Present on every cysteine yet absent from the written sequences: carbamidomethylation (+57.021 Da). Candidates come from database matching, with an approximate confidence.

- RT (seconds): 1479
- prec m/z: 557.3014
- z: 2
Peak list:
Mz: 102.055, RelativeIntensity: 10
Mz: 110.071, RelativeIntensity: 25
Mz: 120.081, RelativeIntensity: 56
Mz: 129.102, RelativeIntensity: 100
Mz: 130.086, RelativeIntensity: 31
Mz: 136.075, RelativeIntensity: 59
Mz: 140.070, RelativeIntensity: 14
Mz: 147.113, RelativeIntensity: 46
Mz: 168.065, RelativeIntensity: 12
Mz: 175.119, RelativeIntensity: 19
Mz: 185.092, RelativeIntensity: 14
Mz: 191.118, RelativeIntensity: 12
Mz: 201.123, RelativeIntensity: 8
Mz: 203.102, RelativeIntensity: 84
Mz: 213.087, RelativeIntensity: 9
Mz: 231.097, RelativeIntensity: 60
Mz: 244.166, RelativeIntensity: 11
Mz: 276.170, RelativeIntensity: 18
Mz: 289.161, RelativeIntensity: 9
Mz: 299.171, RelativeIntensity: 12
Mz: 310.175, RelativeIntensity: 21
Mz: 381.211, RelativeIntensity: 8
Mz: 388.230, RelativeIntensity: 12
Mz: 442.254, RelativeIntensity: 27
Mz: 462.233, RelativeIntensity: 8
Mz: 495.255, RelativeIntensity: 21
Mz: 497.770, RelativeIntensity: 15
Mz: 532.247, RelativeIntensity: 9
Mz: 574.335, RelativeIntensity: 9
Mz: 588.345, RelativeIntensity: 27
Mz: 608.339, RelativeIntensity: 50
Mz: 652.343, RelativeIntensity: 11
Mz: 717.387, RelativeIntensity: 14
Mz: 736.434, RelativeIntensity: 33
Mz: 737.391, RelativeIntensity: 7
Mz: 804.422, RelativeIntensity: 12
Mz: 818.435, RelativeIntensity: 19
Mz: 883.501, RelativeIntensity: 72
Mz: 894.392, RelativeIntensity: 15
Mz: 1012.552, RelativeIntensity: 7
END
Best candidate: TEFKLNAYK - 99%
Modified residues: none
Precursor mass error: +1.5 ppm
Cleavages seen: 8 of 8
Species: Homo sapiens
Order not shown by the fragments: none
Peak annotations: Imm-E at 102.055, Imm-F at 120.081, y1-H2O at 129.102, y1-NH3 at 130.086, Imm-Y at 136.075, y1 at 147.113, a2 at 203.102, b2-H2O at 213.087, b2 at 231.097, internal-FK at 276.170, internal-LNA at 299.171, y2 at 310.175, y3 at 381.211, y7^2 at 442.254, internal-LNAY at 462.233, y4 at 495.255, y8-H2O^2 at 497.770, y5 at 608.339, y6 at 736.434, b7 at 804.422, y7 at 883.501, y8 at 1012.552

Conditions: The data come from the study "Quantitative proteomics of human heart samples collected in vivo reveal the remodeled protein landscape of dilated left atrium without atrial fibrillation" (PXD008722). The sample was prepared from Homo sapiens. Conditions of this sample: material: right atrium biopsy; clinical group: mitral valve regurgitation; fraction: 3. Peptides were generated by digestion with trypsin. Instrument: Q Exactive, HCD.